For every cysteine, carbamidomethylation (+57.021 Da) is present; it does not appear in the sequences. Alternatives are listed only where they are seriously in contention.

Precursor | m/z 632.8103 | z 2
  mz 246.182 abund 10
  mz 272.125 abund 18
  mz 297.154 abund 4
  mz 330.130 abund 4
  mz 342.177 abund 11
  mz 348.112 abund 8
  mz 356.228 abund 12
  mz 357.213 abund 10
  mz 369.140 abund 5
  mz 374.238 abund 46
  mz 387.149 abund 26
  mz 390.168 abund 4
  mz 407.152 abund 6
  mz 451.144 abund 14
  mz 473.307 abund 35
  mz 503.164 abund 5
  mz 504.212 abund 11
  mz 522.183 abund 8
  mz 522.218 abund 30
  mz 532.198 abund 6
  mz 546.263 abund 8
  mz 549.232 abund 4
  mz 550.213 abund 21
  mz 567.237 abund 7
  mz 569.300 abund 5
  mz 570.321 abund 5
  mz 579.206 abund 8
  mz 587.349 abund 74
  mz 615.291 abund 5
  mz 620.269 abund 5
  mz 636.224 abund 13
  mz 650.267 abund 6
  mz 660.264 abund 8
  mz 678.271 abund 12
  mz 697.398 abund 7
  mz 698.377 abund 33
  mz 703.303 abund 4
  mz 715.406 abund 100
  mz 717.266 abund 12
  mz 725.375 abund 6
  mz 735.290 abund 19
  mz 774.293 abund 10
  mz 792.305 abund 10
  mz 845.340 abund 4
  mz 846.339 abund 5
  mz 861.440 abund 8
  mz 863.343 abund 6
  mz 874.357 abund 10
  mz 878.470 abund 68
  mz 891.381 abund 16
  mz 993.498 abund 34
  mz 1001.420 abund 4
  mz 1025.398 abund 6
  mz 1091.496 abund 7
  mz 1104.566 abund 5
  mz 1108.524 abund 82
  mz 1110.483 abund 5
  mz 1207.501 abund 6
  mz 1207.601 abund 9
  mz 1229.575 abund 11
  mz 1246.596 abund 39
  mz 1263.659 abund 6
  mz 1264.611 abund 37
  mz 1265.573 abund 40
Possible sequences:
- GVDDYQNVQVK | 99%
PTMs: none
Theoretical neutral mass: 1263.6095 Da
Intensity explained: 71%
Cleavages seen: 9 of 10
Protein match: Inosine-5'-monophosphate dehydrogenase (guaB, B2UQ38)
Precursor neutral mass: 1263.606 Da
Annotated peaks: 715.406 -> y6, 1108.524 -> y9, 587.349 -> y5, 878.470 -> y7, 374.238 -> y3, 1264.611 -> precursor, 473.307 -> y4, 993.498 -> y8, 698.377 -> y6-NH3, 522.218 -> a5, 387.149 -> b4, 550.213 -> b5, 272.125 -> b3, 891.381 -> b8, 356.228 -> y3-H2O, 678.271 -> b6, 342.177 -> int. QNV, 874.357 -> b8-NH3, 246.182 -> y2, 357.213 -> y3-NH3, 1207.601 -> y10, 861.440 -> y7-NH3, 660.264 -> b6-H2O, 522.183 -> int. DDYQ, 1091.496 -> y9-NH3, 532.198 -> b5-H2O, 407.152 -> int. DYQ, 570.321 -> y5-NH3, 369.140 -> b4-H2O, 1001.420 -> b9-H2O, 330.130 -> int. VDD

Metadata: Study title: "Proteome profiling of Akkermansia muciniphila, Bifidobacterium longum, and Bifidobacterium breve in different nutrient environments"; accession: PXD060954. organism=Akkermansia muciniphila ATCC BAA-835. Conditions of this sample: strain: ATCC BAA-835; treatment: monoculture; medium: BHI base medium; material: cell pellet; time: 24 h. Proteins were proteolysed with trypsin. Note that the instrument was timsTOF Pro.